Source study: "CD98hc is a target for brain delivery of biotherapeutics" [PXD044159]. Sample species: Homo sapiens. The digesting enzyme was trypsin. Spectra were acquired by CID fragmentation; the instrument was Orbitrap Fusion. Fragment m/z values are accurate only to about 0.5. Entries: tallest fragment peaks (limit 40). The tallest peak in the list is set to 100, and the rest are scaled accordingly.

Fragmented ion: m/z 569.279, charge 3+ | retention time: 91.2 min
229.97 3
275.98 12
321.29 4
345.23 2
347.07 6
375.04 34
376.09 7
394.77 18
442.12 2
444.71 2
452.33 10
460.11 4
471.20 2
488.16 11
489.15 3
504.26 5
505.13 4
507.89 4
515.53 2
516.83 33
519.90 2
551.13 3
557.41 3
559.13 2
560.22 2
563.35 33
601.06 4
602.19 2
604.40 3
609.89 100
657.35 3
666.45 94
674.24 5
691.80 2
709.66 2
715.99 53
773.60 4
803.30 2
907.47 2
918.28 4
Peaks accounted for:
mz,ion
504.26,y(2)
321.29,y(3)(2+)
394.77,y(4)(2+)
452.33,y(5)(2+)
516.83,y(6)(2+)
609.89,y(7)(2+)
666.45,y(8)(2+)
715.99,y(9)(2+)
275.98,b(2)
375.04,b(3)
488.16,b(4)
674.24,b(5)
803.30,b(6)
918.28,b(7)
347.07,a(3)
563.35,precursor-18(3+)
489.15,b(4) 13C
Rank 1: C(+57.02)DVLWEDFHQK(+229.16)
Probability: 99%
Mods: carbamidomethylation on C1 and a TMT 6/10/11-plex tag on K11 | Elemental formula: C74[13C]4H113N18[15N]O22S | Calculated mass: 1704.8133 Da | Share of listed intensity explained: 87% | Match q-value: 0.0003 | Organism: Homo sapiens | Precursor neutral mass: 1704.815 Da | Stretches of unproven order: C1-D2, Q10-K11